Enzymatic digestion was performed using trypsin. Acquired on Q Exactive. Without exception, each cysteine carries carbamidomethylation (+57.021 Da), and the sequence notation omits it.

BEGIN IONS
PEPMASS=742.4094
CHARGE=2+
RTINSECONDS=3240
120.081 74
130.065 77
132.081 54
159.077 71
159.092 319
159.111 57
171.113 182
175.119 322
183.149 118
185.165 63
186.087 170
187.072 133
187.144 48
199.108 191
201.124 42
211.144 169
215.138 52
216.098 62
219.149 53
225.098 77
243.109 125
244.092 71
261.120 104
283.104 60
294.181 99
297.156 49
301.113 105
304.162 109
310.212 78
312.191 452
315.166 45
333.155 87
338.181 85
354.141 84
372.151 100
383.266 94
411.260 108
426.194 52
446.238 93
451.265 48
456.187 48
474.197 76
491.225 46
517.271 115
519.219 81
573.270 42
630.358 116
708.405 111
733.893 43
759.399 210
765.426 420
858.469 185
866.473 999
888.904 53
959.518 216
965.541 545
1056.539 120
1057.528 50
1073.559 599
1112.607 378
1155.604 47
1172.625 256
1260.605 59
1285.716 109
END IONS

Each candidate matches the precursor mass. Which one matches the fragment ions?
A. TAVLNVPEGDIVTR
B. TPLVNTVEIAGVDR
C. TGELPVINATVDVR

B, which is TPLVNTVEIAGVDR. Matched b and y ions stand at 1 for A, 13 for B and 2 for C.

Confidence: 99%
Identified fragments: y1 (175.119), y4 (446.238), y5 (517.271), y6 (630.358), y7 (759.399), y8 (858.469), y9 (959.518), y10 (1073.559), y11 (1172.625), y12 (1285.716), b2 (199.108), b3 (312.191), b4 (411.260), y10-NH3 (1056.539), y11-NH3 (1155.604), b3-H2O (294.181), a2 (171.113), a4 (383.266), precursor-NH3^2+ (733.893), internal VNT-H2O (297.156), internal PLV (310.212), internal VNT (315.166), y10-NH3 13C (1057.528)